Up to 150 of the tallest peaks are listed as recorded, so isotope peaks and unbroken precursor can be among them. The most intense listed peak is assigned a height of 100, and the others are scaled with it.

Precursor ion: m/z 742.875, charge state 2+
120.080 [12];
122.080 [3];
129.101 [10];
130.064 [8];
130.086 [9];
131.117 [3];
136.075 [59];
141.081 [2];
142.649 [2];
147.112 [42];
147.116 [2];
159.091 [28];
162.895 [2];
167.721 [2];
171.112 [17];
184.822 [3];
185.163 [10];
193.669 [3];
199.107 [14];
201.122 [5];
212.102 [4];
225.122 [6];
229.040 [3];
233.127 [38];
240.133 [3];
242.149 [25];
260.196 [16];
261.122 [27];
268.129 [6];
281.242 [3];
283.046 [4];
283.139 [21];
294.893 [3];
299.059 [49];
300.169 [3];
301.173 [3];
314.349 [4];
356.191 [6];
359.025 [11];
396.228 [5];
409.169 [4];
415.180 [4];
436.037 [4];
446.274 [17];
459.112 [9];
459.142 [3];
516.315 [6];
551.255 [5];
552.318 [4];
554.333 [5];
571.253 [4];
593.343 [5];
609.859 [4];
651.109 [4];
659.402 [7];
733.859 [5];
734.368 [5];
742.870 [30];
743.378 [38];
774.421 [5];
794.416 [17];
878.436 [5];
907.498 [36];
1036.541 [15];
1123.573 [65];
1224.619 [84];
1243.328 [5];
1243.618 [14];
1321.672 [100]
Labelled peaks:
y1 147.112
y2 260.196
y3 446.274
y4 593.343
y6 794.416
y7 907.498
y8 1036.541
y9 1123.573
y10 1224.619
y11 1321.672
b2 261.122
y1-H2O 129.101
y1-NH3 130.086
a2 233.127
prec-H2O 2+ 733.859
prec 2+ 742.870
int(PT-CO) 171.112
int(PT) 199.107
int(WL) 300.169
int(PTSE) 415.180
imm F 120.080
imm Y 136.075
imm W 159.091
prec-H2O 2+ isotope 734.368
prec 2+ isotope 743.378
Interpretation: YPTSELNSFWLK [0.99]
PTMs: none | Formula: C71H101N15O20 | Calculated monoisotopic mass: 1483.7347 Da | Matched intensity: 71% | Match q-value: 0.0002 | Precursor neutral mass: 1483.735 Da

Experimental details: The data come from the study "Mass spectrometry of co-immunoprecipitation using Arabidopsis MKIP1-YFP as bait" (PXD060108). Sample from Arabidopsis thaliana. Sample conditions: strain: Col-0; extract: anti-YFP co-immunoprecipitate. Enzyme: trypsin. Acquisition was done on Q Exactive. Where isotope peaks gave a fragment's charge, it was converted to its singly charged m/z.